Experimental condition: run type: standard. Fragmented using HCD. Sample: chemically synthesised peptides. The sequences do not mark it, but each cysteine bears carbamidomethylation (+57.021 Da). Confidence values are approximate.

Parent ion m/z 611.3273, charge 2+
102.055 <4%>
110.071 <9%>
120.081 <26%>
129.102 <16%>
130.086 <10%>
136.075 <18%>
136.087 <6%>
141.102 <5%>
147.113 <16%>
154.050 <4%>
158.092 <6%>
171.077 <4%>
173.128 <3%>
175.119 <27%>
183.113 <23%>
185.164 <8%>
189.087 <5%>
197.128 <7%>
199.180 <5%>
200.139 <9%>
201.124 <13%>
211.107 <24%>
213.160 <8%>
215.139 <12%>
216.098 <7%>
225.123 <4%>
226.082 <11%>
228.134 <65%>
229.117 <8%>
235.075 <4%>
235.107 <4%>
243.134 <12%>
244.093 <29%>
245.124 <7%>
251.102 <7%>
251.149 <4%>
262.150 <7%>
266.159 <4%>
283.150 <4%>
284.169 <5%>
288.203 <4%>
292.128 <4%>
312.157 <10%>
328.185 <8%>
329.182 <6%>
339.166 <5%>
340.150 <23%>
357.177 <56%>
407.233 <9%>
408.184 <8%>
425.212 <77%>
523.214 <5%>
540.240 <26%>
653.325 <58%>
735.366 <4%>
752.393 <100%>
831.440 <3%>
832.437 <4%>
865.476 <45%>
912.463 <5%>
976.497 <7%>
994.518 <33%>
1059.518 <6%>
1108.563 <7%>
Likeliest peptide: LNEIVLDYSR
Conf.: 0.99
PTMs: none
Fragment annotation:
ion	m/z
y6	752.393
y3	425.212
b2	228.134
y5	653.325
b3	357.177
y7	865.476
y8	994.518
int. NE	244.093
y1	175.119
y4	540.240
b2-NH3	211.107
b3-NH3	340.150
Imm-Y	136.075
int. LD-CO	201.124
int. EI-CO	215.139
int. EI	243.134
int. NE-H2O	226.082
a2	200.139
int. IV-CO	185.164
y3-NH3	408.184
int. LD	229.117
int. IV	213.160
int. VLD	328.185
int. NE-CO	216.098
y9	1108.563
int. YS	251.102
y2	262.150
y2-NH3	245.124
y1-NH3	158.092
a3	329.182
y4-NH3	523.214
b3-H2O	339.166
int. EI-H2O	225.123
Imm-E	102.055
y6-NH3	735.366